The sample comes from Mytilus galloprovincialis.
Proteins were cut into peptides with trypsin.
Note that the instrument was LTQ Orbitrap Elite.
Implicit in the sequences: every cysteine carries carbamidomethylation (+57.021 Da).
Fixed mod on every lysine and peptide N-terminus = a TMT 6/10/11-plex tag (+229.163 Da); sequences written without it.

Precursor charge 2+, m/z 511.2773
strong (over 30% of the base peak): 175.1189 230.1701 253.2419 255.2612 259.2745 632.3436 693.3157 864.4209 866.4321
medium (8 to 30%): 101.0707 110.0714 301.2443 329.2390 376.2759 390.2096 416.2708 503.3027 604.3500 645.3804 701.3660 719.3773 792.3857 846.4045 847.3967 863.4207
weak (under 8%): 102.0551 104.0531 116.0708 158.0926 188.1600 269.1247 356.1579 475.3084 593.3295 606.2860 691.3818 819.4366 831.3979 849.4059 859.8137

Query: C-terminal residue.
Arginine [R].

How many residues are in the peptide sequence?
Residue count: 7.

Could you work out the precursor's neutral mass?
Multiplying (m/z − 1.00728) by 2 gives a neutral mass of 1020.540 Da.

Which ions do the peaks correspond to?
y1 = 175.12, y3 = 390.21, y5 = 606.29, y6 = 693.32, b1 = 329.24, b2 = 416.27, b3 = 503.30, b4 = 632.34, b5 = 719.38, y1-NH3 = 158.09, b5-H2O = 701.37, a1 = 301.24, a3 = 475.31, a4 = 604.35, a5 = 691.38, imm. Q = 101.07, imm. E = 102.06, cleaved tag = 230.17

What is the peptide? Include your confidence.
VSSESQR
Posterior probability: 99%

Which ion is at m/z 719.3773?
The ion at m/z 719.3773 is b5, corresponding to the first 5 residues (VSSES), charge 1+.